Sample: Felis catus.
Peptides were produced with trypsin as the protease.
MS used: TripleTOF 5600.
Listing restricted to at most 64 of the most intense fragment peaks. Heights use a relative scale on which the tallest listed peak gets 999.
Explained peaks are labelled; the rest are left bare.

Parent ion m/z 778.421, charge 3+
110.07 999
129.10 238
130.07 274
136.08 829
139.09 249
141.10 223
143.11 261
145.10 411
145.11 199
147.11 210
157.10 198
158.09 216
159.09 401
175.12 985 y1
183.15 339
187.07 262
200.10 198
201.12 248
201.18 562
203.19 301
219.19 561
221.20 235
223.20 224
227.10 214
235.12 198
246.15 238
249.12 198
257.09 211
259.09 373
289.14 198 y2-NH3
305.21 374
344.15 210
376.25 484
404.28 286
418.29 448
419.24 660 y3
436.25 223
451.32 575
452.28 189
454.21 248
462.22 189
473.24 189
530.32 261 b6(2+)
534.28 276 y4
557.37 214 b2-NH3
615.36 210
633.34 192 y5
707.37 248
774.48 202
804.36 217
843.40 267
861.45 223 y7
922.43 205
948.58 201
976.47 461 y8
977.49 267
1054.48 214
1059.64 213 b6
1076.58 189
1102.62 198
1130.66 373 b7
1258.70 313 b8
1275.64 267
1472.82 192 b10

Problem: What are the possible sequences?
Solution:
* [iTRAQ8plex]-RLQQTQAQVDEVVDIMR - 98%